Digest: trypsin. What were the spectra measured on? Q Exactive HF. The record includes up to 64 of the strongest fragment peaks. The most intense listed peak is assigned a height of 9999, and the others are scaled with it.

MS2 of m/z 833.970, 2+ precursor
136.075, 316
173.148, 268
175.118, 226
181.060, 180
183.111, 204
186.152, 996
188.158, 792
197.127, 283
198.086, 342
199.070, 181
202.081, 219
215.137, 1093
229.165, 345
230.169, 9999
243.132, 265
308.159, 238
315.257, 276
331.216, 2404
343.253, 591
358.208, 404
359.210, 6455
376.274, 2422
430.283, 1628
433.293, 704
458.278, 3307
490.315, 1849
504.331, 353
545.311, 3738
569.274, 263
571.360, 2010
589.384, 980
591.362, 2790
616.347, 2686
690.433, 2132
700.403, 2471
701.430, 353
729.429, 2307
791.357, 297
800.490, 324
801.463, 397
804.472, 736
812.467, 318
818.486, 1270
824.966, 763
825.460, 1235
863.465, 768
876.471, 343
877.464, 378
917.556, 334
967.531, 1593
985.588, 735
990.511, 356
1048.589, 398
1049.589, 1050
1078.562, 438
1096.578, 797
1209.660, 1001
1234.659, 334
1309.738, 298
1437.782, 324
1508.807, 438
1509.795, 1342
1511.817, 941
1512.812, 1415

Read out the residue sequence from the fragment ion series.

The 2+ precursor at m/z 833.970 corresponds to a neutral mass of 1665.925 Da.

Reading the y ions from the C-terminus, with water plus a proton (19.018) as the start:
y1 376.274: +357.256 = K(+229.16)
y2 433.293: +57.019 = G
y3 490.315: +57.022 = G
y4 589.384: +99.069 = V
y5 690.433: +101.049 = T
y6 804.472: +114.039 = N
y7 967.531: +163.059 = Y
y8 1096.578: +129.047 = E
y9 1209.660: +113.082 = L/I
Spacing between the final y ion and MH+: 457.27 = a gap (could be D + L/I, or E + V, or M + P, after taking off the terminal +229.16, in either order)

The b ladder begins at 1.007 (a proton) and is read from the N-terminus:
b1 359.210: +358.203 = E with the terminal +229.16
b2 458.278: +99.068 = V
b3 571.360: +113.082 = L/I
b4 700.403: +129.043 = E
b5 863.465: +163.062 = Y
b7 1078.562: +215.097 = a gap (could be N + T, or Q + S, in either order)

Matched peptide: (+229.16)-EVLEYNTVGGK(+229.16). Calculated mass: 1665.934 Da. The masses do not tell L from I, so that choice is not read from the ladders.

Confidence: 99%
Fragment ions: 230.169 -> intact tag; 359.210 -> b1; 458.278 -> b2; 700.403 -> b4; 376.274 -> y1; 331.216 -> a1; 690.433 -> y5; 571.360 -> b3; 490.315 -> y3; 430.283 -> a2; 967.531 -> y7; 825.460 -> prec-17(2+); 215.137 -> int(LE-28); 1209.660 -> y9; 589.384 -> y4; 1096.578 -> y8; 863.465 -> b5; 824.966 -> prec-18(2+); 804.472 -> y6; 433.293 -> y2; 1078.562 -> b7; 136.075 -> imm(Y); 243.132 -> int(LE)